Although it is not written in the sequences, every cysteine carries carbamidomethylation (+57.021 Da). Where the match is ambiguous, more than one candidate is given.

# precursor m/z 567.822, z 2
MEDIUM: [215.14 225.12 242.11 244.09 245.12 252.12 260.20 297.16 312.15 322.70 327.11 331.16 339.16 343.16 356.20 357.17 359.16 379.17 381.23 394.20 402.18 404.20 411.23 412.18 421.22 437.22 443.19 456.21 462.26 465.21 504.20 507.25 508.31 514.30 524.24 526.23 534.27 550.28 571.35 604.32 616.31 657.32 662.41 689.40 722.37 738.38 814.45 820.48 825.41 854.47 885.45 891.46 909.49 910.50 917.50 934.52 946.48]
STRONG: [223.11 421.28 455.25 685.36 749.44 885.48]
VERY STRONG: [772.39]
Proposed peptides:
1. SLNASTSTILK	90%
Modified residues: none
Formula: C48H87N13O18
Calculated mass: 1133.6292 Da
Cleavages seen: 5 of 10
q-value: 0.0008
Observed mass: 1133.629 Da
Residues the ladder does not order: S1-L2, T6-I9, L10-K11
Peak identities: 260.20 = y2, 662.41 = y6, 749.44 = y7, 820.48 = y8, 934.52 = y9, 917.50 = y9-NH3, 297.16 = b3-H2O, 456.21 = b5-NH3

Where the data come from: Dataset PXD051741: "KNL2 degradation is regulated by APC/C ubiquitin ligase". Species: Arabidopsis thaliana. Sample details: extract: IgG bead affinity purification, in-gel tryptic digest. Digested with trypsin. Mass spectrometer used: maXis.